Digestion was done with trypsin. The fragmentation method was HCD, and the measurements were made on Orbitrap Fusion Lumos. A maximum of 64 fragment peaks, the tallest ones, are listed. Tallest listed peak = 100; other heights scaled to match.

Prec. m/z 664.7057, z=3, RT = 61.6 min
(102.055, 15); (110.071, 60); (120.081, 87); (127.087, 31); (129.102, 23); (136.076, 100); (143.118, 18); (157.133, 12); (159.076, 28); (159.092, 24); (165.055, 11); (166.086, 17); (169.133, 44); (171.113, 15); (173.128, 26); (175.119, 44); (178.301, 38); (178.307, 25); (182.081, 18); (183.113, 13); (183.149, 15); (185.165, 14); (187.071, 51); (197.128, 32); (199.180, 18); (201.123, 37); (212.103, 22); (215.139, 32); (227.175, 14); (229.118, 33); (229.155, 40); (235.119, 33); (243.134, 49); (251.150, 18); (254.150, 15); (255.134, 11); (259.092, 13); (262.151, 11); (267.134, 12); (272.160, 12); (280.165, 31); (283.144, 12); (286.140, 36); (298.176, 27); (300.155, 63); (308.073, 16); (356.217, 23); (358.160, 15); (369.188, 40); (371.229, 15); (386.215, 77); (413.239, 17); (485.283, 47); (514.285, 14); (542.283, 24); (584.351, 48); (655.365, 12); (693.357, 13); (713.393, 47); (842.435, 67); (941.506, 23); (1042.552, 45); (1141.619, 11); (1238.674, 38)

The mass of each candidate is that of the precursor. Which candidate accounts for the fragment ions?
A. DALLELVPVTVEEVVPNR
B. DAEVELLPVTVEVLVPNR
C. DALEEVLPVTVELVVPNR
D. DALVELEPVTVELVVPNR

Pick A, DALLELVPVTVEEVVPNR.

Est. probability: 99%
Fragment matches: 102.06 -> E immonium; 159.08 -> a2; 175.12 -> y1; 187.07 -> b2; 272.16 -> a3; 280.17 -> int PVT-H2O; 298.18 -> int PVT; 300.16 -> b3; 356.22 -> int LLE; 358.16 -> int VEE; 369.19 -> y3-NH3; 386.22 -> y3; 413.24 -> b4; 485.28 -> y4; 514.29 -> a5; 542.28 -> b5; 584.35 -> y5; 655.37 -> b6; 713.39 -> y6; 842.44 -> y7; 941.51 -> y8; 1042.55 -> y9; 1141.62 -> y10; 1238.67 -> y11